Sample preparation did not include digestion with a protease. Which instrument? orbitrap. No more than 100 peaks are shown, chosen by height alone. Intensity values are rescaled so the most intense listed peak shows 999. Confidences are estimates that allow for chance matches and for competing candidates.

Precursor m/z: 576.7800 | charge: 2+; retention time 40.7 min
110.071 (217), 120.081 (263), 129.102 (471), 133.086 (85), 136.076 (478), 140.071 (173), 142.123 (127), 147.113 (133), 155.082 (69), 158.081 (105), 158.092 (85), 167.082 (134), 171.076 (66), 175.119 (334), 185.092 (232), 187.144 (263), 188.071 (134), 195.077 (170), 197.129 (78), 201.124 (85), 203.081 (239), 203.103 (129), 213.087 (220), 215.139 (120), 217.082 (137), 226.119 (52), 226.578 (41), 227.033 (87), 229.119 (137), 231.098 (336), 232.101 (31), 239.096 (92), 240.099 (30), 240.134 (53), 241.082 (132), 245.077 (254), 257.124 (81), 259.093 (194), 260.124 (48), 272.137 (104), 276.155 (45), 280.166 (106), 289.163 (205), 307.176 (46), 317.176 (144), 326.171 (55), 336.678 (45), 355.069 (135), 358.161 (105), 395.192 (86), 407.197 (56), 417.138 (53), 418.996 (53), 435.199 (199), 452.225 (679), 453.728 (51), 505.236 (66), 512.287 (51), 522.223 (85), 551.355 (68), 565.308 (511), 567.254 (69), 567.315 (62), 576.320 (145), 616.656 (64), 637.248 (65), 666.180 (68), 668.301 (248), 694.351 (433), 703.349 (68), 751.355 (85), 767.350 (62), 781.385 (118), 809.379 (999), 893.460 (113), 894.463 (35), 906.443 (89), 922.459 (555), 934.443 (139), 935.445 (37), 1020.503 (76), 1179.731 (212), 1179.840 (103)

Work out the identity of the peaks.
ion	m/z
y1	175.119
y2	289.163
y3	452.225
y4	565.308
y5	694.351
y6	809.379
y7	922.459
b2	231.098
y1-NH3	158.092
y2-NH3	272.137
y3-NH3	435.199
b2-H2O	213.087
b3-H2O	326.171
a2	203.103
int(TL-CO)	187.144
int(TL-H2O)	197.129
int(LD-CO)	201.124
int(TL)	215.139
int(DE-CO)	217.082
int(LD)	229.119
int(DE)	245.077
int(LDE)	358.161
imm(Y)	136.076
b2 13C	232.101

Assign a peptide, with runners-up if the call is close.
ETLDEIYNR (very high, 99%)

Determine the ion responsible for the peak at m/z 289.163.
m/z 289.163 is identified as y2, representing the last 2 residues (NR), charge 1+.